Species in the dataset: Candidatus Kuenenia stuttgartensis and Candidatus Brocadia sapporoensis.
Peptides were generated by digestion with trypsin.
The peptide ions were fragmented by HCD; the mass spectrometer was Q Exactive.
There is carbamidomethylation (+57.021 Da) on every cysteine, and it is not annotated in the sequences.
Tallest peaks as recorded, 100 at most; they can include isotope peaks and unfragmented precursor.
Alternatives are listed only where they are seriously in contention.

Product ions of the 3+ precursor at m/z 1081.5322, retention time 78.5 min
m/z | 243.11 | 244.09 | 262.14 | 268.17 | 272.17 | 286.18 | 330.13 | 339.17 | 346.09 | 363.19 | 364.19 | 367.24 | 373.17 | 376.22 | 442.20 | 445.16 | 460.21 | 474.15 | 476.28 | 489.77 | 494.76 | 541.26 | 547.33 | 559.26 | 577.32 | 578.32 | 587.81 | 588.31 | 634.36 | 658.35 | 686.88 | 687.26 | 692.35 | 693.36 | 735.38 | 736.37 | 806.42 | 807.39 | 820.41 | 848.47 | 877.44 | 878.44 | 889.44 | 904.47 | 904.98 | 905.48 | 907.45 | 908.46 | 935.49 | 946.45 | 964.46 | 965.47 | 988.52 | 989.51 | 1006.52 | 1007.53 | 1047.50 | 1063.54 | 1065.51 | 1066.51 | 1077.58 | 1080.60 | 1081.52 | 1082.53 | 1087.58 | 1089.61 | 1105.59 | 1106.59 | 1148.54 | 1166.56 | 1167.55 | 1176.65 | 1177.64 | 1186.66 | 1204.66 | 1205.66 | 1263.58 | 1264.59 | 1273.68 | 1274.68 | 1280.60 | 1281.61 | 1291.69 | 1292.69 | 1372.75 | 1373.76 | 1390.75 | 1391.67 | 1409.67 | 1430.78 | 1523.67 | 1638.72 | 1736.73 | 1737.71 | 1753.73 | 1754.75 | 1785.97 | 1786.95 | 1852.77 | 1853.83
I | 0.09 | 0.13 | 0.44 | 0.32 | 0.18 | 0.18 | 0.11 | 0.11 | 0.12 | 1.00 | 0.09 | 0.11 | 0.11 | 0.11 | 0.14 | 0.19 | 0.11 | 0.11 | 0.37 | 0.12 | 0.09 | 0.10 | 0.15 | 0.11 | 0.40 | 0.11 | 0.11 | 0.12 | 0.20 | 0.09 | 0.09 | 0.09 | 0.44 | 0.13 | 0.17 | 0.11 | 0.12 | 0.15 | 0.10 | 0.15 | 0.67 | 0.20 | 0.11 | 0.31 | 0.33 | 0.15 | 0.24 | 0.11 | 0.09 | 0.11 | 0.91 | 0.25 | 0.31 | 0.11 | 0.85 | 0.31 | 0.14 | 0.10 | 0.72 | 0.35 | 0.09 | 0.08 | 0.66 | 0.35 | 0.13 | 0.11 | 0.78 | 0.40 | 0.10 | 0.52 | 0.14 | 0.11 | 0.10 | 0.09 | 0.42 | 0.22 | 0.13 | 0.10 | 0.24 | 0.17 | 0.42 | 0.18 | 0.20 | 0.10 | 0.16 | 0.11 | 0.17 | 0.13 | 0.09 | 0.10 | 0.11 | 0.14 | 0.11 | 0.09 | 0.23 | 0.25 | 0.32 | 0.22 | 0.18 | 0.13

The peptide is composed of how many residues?
Number of residues: 31.

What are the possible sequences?
AKAYLSGDTVVVSVVDDDQNTTSGQDTLTDK
Confidence in the match: very high, 99%

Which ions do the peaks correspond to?
243.11 = internal QN; 244.09 = internal DQ; 262.14 = y2; 268.17 = internal VVS-H2O; 286.18 = internal VVS; 330.13 = internal VDD; 346.09 = internal DDD; 363.19 = y3; 364.19 = y3 iso1; 373.17 = internal LSGD; 445.16 = internal VDDD; 474.15 = internal DDDQ; 476.28 = y4; 494.76 = b10-H2O(2+); 547.33 = b5; 577.32 = y5; 578.32 = y5 iso1; 634.36 = b6; 686.88 = b14-H2O(2+); 692.35 = y6; 693.36 = y6 iso1; 820.41 = y7; 877.44 = y8; 878.44 = y8 iso1; 889.44 = b9-H2O; 907.45 = b9; 908.46 = b9 iso1; 946.45 = y9-H2O; 964.46 = y9; 965.47 = y9 iso1; 988.52 = b10-H2O; 1006.52 = b10; 1007.53 = b10 iso1; 1047.50 = y10-H2O; 1065.51 = y10; 1066.51 = y10 iso1; 1087.58 = b11-H2O; 1105.59 = b11; 1106.59 = b11 iso1; 1148.54 = y11-H2O; 1166.56 = y11; 1167.55 = y11 iso1; 1186.66 = b12-H2O; 1204.66 = b12; 1205.66 = b12 iso1; 1263.58 = y12-NH3; 1264.59 = y12-NH3 iso1; 1273.68 = b13-H2O; 1274.68 = b13-H2O iso1; 1280.60 = y12; 1281.61 = y12 iso1; 1291.69 = b13; 1292.69 = b13 iso1; 1372.75 = b14-H2O; 1373.76 = b14-H2O iso1; 1390.75 = b14; 1523.67 = y14; 1638.72 = y15; 1736.73 = y16-NH3; 1753.73 = y16

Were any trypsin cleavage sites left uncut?
1, after K2.

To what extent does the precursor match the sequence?
The theoretical value, m/z 1081.5231, yields a relative error of +8.4 ppm.

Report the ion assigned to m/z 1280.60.
Ion y12 is the peak at m/z 1280.60: the last 12 residues (NTTSGQDTLTDK), charge 1+.